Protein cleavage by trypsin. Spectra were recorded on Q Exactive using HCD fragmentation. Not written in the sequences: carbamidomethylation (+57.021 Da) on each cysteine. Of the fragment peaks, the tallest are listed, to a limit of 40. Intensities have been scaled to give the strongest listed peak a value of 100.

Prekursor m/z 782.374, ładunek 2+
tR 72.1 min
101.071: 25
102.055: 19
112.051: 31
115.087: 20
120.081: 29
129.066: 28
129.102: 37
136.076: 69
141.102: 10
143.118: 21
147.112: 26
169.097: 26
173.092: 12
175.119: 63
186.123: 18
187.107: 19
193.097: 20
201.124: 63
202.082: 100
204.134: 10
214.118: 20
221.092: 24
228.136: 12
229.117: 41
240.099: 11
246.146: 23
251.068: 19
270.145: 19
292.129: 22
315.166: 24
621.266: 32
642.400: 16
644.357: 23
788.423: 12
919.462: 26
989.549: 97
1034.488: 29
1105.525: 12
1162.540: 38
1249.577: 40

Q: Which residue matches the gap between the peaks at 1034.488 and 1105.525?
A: Here the gap is 71.037, a match for alanine (A) with its residue mass of 71.037.

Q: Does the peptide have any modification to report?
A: Nope.

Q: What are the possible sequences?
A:
- SNLSGADMTNAVIDR (99%)

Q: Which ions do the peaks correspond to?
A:
| m/z | ion |
|---|---|
| 175.119 | y(1) |
| 202.082 | b(2) |
| 315.166 | b(3) |
| 788.423 | y(7) |
| 919.462 | y(8) |
| 1034.488 | y(9) |
| 1105.525 | y(10) |
| 1162.540 | y(11) |
| 1249.577 | y(12) |

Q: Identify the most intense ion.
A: The identity of the m/z 202.082 peak is b(2): the first 2 residues (SN), charge 1+.

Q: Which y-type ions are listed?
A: y1, y7, y8, y9, y10, y11 and y12.